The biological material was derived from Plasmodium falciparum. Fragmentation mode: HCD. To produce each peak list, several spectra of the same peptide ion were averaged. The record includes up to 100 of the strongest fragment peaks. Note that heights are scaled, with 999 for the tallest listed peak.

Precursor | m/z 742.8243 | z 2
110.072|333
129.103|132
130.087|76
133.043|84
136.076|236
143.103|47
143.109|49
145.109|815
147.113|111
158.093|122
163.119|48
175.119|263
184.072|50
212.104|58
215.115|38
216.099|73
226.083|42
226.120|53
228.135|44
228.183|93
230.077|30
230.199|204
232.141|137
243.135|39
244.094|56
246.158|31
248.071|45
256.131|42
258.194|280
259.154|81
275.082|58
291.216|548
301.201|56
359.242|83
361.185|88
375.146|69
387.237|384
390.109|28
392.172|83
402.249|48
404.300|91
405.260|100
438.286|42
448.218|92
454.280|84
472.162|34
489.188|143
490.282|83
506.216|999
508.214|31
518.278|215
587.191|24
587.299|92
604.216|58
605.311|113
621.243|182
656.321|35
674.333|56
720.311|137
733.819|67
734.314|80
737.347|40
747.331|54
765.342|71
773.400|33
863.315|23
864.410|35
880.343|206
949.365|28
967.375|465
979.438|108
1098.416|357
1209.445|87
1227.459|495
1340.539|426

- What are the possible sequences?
  (itraq4)-IEMSC(cam)VDNC(cam)GR (confident, 99%)

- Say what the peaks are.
  - y1, 175.119
- y2, 232.141
- y3, 392.172
- y4, 506.216
- y5, 621.243
- y6, 720.311
- y7, 880.343
- y8, 967.375
- y9, 1098.416
- y10, 1227.459
- b1, 258.194
- b2, 387.237
- b3, 518.278
- b4, 605.311
- b5, 765.342
- b6, 864.410
- b7, 979.438
- y1-NH3, 158.093
- y2-NH3, 215.115
- y3-NH3, 375.146
- y4-NH3, 489.188
- y5-NH3, 604.216
- y7-NH3, 863.315
- y8-H2O, 949.365
- y10-H2O, 1209.445
- b4-H2O, 587.299
- b5-H2O, 747.331
- a1, 230.199
- a2, 359.242
- a3, 490.282
- a5, 737.347
- p-H2O^2, 733.819
- p-NH3^2, 734.314
- DN internal, 230.077
- SC(cam) internal, 248.071
- NC(cam) internal, 275.082
- DNC(cam) internal, 390.109
- Imm-C(cam), 133.043
- cleaved tag, 145.109

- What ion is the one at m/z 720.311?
  m/z 720.311: y6, the last 6 residues (VDNCGR), charge 1+.

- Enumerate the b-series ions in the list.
  b1, b2, b3, b4, b5, b6 and b7.

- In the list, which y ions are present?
  y1, y2, y3, y4, y5, y6, y7, y8, y9 and y10.